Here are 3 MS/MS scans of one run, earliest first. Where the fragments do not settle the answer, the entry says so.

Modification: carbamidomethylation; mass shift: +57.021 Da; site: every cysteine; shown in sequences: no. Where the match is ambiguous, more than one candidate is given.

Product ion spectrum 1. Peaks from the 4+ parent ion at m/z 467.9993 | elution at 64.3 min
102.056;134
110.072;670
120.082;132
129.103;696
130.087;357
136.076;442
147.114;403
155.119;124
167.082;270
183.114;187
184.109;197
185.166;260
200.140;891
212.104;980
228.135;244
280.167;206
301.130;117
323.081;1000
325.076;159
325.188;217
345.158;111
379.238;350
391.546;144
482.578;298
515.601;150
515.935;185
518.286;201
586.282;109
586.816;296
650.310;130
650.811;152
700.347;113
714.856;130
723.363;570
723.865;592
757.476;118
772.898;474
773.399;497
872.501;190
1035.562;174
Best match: PNIVGSEHYDVARGVQK - secure
Modifications: none
Bond coverage: 8 of 16
Measured neutral mass: 1867.968 Da
Peak annotations:
102.056;134 imm(E)
110.072;670 imm(H)
120.082;132 unknown
129.103;696 y1-H2O
130.087;357 y1-NH3
136.076;442 imm(Y)
147.114;403 y1
155.119;124 unknown
167.082;270 unknown
183.114;187 unknown
184.109;197 a2
185.166;260 unknown
200.140;891 int NI-CO
212.104;980 b2
228.135;244 int NI
280.167;206 unknown
301.130;117 int HY
323.081;1000 unknown
325.076;159 unknown
325.188;217 b3
345.158;111 unknown
379.238;350 y7++
391.546;144 y10+++
482.578;298 y13+++
515.601;150 y14+++
515.935;185 y14+++ iso1
518.286;201 y9++
586.282;109 unknown
586.816;296 y10++
650.310;130 unknown
650.811;152 unknown
700.347;113 unknown
714.856;130 y13-NH3++
723.363;570 y13++
723.865;592 y13++ iso1
757.476;118 y7
772.898;474 y14++
773.399;497 y14++ iso1
872.501;190 y8
1035.562;174 y9

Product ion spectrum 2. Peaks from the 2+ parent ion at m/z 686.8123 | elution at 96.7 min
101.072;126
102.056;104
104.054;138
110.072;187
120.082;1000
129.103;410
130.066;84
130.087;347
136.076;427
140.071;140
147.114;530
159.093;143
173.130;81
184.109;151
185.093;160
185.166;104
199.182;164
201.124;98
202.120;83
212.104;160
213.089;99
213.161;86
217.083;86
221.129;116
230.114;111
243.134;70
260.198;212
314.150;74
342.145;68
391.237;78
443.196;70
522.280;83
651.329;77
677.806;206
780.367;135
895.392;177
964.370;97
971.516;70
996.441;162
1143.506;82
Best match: QTFTDEEMMIK - secure
Modifications: none
Bond coverage: 9 of 10
Measured neutral mass: 1371.610 Da
Peak annotations:
101.072;126 a1
102.056;104 imm(E)
104.054;138 imm(M)
110.072;187 unknown
120.082;1000 imm(F)
129.103;410 y1-H2O
130.066;84 unknown
130.087;347 y1-NH3
136.076;427 unknown
140.071;140 unknown
147.114;530 y1
159.093;143 unknown
173.130;81 unknown
184.109;151 unknown
185.093;160 unknown
185.166;104 unknown
199.182;164 unknown
201.124;98 unknown
202.120;83 a2
212.104;160 b2-H2O
213.089;99 b2-NH3
213.161;86 unknown
217.083;86 int TD
221.129;116 unknown
230.114;111 b2
243.134;70 unknown
260.198;212 y2
314.150;74 unknown
342.145;68 unknown
391.237;78 y3
443.196;70 unknown
522.280;83 y4
651.329;77 y5
677.806;206 precursor-H2O++
780.367;135 y6
895.392;177 y7
964.370;97 b8-H2O
971.516;70 unknown
996.441;162 y8
1143.506;82 y9

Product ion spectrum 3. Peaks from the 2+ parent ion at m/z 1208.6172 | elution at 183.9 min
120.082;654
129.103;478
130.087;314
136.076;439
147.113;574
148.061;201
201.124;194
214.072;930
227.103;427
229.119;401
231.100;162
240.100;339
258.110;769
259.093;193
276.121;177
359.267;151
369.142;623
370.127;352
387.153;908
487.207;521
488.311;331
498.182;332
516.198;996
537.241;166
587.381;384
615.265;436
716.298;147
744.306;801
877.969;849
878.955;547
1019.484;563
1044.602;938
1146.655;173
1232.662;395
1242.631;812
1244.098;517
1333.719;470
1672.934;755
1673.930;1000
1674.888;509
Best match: KVEEQEPELTSTPNFVVEVIK at M+1 - uncertain; else KVEEQ(deam)EPELTSTPNFVVEVIK - outside chance; else KVEEQEPELTSTPN(deam)FVVEVIK - outside chance
Measured neutral mass: 2415.220 Da (M+1 peak)
Peak annotations (best match):
120.082;654 imm(F)
129.103;478 y1-H2O
130.087;314 y1-NH3
136.076;439 unknown
147.113;574 y1
148.061;201 unknown
201.124;194 unknown
214.072;930 unknown
227.103;427 unknown
229.119;401 unknown
231.100;162 unknown
240.100;339 unknown
258.110;769 unknown
259.093;193 unknown
276.121;177 unknown
359.267;151 y3
369.142;623 int EEQ-H2O
370.127;352 unknown
387.153;908 int EEQ
487.207;521 unknown
488.311;331 y4
498.182;332 unknown
516.198;996 int EEQE
537.241;166 unknown
587.381;384 y5
615.265;436 unknown
716.298;147 unknown
744.306;801 unknown
877.969;849 unknown
878.955;547 unknown
1019.484;563 unknown
1044.602;938 y9
1146.655;173 unknown
1232.662;395 unknown
1242.631;812 unknown
1244.098;517 unknown
1333.719;470 unknown
1672.934;755 y15
1673.930;1000 y15 iso1
1674.888;509 unknown

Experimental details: The sample was taken from Homo sapiens. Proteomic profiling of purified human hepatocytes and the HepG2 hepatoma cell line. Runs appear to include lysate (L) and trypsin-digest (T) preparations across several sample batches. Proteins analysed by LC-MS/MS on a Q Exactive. Sample details: method: Q Exactive, LC-MS/MS. Note that fragmentation was by HCD.